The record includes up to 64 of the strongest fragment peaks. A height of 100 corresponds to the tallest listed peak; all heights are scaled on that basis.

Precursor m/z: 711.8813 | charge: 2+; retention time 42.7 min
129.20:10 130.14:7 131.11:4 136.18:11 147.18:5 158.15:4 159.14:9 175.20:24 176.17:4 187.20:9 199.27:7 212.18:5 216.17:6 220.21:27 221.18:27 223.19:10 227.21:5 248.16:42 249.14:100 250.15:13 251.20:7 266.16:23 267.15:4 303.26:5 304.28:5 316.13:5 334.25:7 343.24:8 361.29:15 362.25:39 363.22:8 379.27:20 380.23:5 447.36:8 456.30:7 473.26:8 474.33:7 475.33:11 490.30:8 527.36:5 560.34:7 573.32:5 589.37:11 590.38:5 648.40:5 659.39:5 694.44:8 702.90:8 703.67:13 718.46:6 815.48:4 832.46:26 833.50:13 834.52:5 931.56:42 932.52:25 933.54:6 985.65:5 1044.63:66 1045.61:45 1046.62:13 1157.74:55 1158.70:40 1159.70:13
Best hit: QHIIVNEVWER 99%
PTMs: none
Elemental formula: C64H99N19O18
Error: +4.6 ppm
Matched intensity: 71%
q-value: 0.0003
Protein: Paraflagellar rod protein (Tb03.5L5.480, Q580U4)
Location: 119-129
Taxon: Trypanosoma brucei
Order taken from the database: Q1-H2
Peak annotations: {"y1 +R": 175.20, "y2 +E": 304.28, "y3 +W": 490.30, "y4 +V": 589.37, "y5 +E": 718.46, "y6 +N": 832.46, "y7 +V": 931.56, "y8 +I": 1044.63, "y9 +I": 1157.74, "b2 +QH": 266.16, "b3 +I": 379.27, "b7": 834.52, "b8 +V": 933.54, "y1-17": 158.15, "y3-17": 473.26, "y6-17": 815.48, "b2-18": 248.16, "b2-17": 249.14, "b3-18": 361.29, "b3-17": 362.25, "b4-17": 475.33, "b5-18": 573.32, "precursor-18^2+": 702.90, "W immonium": 159.14, "b3-17 M+1": 363.22, "b3 M+1": 380.23, "y4 M+1": 590.38, "y6 M+1": 833.50, "y7 M+1": 932.52, "y8 M+1": 1045.61, "y9 M+1": 1158.70}

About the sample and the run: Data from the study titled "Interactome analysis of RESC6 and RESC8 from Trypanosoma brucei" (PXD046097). Species of origin: Trypanosoma brucei. Experimental condition: strain: procyclic form 29-13; material: mitochondrial extract; extract: streptavidin pulldown of biotinylated proteins; genotype: RESC8-TurboID, RESC14 RNAi. The sample was digested using trypsin. Data were collected with HCD fragmentation on Orbitrap Fusion Lumos. Fragment tolerance: 0.5 m/z.